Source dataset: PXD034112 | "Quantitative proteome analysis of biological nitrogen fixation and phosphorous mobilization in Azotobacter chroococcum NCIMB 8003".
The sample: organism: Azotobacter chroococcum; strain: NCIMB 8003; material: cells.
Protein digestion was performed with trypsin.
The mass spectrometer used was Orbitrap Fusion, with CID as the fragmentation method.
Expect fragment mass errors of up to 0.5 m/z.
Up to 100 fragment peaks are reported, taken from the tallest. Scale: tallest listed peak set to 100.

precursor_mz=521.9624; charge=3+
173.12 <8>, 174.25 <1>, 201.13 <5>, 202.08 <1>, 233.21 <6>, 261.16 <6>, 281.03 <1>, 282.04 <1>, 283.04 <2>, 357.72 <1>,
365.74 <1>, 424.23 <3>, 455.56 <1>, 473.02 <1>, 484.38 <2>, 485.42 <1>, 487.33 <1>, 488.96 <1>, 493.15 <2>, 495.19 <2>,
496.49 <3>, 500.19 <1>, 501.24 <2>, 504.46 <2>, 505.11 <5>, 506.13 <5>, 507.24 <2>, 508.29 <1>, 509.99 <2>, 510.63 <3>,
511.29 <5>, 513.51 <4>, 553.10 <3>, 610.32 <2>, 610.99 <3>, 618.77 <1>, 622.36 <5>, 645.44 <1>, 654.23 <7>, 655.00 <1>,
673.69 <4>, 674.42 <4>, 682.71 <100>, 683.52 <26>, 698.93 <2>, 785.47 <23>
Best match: SLGSDLGDAIKGFRK
Assignment confidence: 0.90
Formula: C68H114N20O22
Precursor error: +15.1 ppm
Backbone bonds with an ion: 4 of 14
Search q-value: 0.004
Observed mass: 1562.865 Da
Interpreted peaks: {"b2+": 201.13, "y9++": 496.49, "y10++": 553.10, "y11++": 610.32, "b13-H2O++": 622.36, "y13++": 682.71}